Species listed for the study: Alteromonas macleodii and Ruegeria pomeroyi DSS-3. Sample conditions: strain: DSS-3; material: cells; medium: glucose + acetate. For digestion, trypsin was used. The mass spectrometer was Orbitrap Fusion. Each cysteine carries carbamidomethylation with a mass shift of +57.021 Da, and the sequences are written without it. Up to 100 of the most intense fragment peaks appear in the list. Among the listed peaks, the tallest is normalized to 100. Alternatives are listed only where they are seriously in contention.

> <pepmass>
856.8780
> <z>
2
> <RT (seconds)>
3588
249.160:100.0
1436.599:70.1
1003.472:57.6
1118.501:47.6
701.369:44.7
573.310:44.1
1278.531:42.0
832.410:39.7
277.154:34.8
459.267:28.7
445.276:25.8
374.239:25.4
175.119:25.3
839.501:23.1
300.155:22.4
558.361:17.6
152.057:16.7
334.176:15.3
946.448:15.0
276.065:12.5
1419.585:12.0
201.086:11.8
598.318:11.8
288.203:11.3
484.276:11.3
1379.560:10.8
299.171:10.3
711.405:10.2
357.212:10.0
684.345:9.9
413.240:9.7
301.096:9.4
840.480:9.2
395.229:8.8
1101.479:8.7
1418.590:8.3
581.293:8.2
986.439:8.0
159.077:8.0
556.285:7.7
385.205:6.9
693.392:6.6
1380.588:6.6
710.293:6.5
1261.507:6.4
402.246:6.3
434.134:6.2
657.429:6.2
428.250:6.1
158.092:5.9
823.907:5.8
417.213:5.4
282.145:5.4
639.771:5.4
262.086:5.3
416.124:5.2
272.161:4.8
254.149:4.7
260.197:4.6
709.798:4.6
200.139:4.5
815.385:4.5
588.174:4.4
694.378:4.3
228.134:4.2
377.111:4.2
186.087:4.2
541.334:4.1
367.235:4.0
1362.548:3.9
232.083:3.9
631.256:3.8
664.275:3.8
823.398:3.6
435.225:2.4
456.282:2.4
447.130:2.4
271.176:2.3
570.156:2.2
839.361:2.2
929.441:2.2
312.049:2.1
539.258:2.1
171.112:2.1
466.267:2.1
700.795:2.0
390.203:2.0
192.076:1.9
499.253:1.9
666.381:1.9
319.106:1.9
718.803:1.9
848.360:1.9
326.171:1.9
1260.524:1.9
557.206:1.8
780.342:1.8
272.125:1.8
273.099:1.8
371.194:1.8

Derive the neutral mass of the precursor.
1711.741 Da, the result of (m/z minus 1.00728) times 2.

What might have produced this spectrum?
YLGTCDGNMQNGNLR (99%)

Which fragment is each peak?
249.160 a2
1436.599 y13
1003.472 y9
1118.501 y10
701.369 y6
573.310 y5
1278.531 y11
832.410 y7
277.154 b2
459.267 y4
175.119 y1
334.176 b3
946.448 y8
276.065 int. CD
1419.585 y13-NH3
288.203 y2
684.345 y6-NH3
301.096 int. GTC-H2O
1101.479 y10-NH3
1418.590 y13-H2O
986.439 y9-NH3
159.077 int. GT
556.285 y5-NH3
710.293 y13-H2O²⁺ 13C
1261.507 y11-NH3
402.246 y3
434.134 int. GTCD
158.092 y1-NH3
417.213 b4-H2O
639.771 y11²⁺
262.086 int. TC
272.161 int. LGT
254.149 int. LGT-H2O
709.798 y13-H2O²⁺
200.139 int. NL-CO
815.385 y7-NH3
228.134 int. NL
377.111 int. TCD
1362.548 y12-NH3
631.256 y11-NH3²⁺
435.225 b4
447.130 int. CDGN
271.176 y2-NH3
171.112 int. LG
319.106 int. GTC
718.803 y13²⁺
848.360 prec-NH3²⁺
1260.524 y11-H2O

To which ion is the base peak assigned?
m/z 249.160 = a2; the first 2 residues (YL), charge 1+, minus CO.

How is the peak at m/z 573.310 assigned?
The peak at m/z 573.310 is the ion y5, which here means the last 5 residues (NGNLR), charge 1+.